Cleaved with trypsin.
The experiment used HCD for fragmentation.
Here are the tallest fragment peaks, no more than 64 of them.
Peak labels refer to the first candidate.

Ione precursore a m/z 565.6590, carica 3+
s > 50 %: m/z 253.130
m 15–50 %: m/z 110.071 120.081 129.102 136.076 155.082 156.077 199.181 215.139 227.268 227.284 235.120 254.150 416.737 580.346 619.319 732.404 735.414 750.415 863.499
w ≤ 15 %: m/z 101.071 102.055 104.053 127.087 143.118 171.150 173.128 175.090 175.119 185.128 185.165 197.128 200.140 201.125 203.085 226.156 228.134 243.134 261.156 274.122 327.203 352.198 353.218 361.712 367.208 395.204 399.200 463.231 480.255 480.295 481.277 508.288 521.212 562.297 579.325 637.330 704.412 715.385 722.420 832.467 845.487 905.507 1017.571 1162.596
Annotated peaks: 101.071 = imm(Q), 102.055 = a1, 110.071 = imm(H), 127.087 = int PG-CO, 155.082 = int PG, 156.077 = y1, 173.128 = int LS-CO, 197.128 = int VP, 200.140 = int VQ-CO, 201.125 = int LS, 215.139 = a2, 228.134 = int VQ, 235.120 = y2-H2O, 243.134 = b2, 253.130 = y2, 254.150 = int PGV, 327.203 = int VVQ, 352.198 = y3, 353.218 = int PGVV, 395.204 = int LSHG, 416.737 = y8(2+), 463.231 = y4-NH3, 480.255 = y4, 481.277 = int PGVVQ, 562.297 = b5-H2O, 579.325 = y5, 580.346 = int PGVVQV, 619.319 = b6-H2O, 637.330 = b6, 722.420 = a7, 732.404 = b7-H2O, 735.414 = y7, 750.415 = b7, 832.467 = y8, 845.487 = b8-H2O, 863.499 = b8, 1017.571 = b10
What it could be:
1) ELLSHGLLPGVVQVPH (confident, 99%)
Error: +2.1 ppm
Share of listed intensity explained: 71%
Bonds covered: 11 of 15
Termini: one end was not made by the enzyme
Stretches of unproven order: E1-L2, L3-G6